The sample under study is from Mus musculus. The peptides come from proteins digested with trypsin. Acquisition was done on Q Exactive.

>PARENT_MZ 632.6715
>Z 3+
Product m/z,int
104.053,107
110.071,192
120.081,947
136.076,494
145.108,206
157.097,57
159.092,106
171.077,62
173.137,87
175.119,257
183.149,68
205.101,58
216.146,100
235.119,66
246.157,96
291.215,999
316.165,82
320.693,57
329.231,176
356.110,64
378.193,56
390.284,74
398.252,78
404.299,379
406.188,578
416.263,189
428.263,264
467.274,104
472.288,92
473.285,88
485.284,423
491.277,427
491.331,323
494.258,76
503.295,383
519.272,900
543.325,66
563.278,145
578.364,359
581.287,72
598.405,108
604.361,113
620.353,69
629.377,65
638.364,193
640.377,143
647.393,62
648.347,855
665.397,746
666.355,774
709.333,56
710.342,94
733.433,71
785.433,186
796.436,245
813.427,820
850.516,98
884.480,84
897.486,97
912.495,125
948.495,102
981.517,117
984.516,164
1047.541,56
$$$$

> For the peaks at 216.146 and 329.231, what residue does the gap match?
A difference of 113.085 is observed; it matches leucine or isoleucine (L/I), residue mass 113.084.

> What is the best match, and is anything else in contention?
(itraq4)-AISSYFVSTMSSSIK(itraq4) (0.99)

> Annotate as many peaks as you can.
{"y1 +K(itraq4)": 291.215, "y2 +I": 404.299, "y3 +S": 491.331, "y4 +S": 578.364, "y5 +S": 665.397, "y6 +M": 796.436, "y7 +T": 897.486, "y8 +S": 984.516, "y12+++": 494.258, "b1 +(itraq4)-A": 216.146, "b2 +I": 329.231, "b3 +S": 416.263, "b4 +S": 503.295, "b5 +Y": 666.355, "b6 +F": 813.427, "b7 +V": 912.495, "b3-H2O": 398.252, "b4-H2O": 485.284, "b5-H2O": 648.347, "b8-H2O": 981.517, "a5": 638.364, "a6": 785.433, "immonium M": 104.053, "immonium F": 120.081, "immonium Y": 136.076, "cleaved tag": 145.108}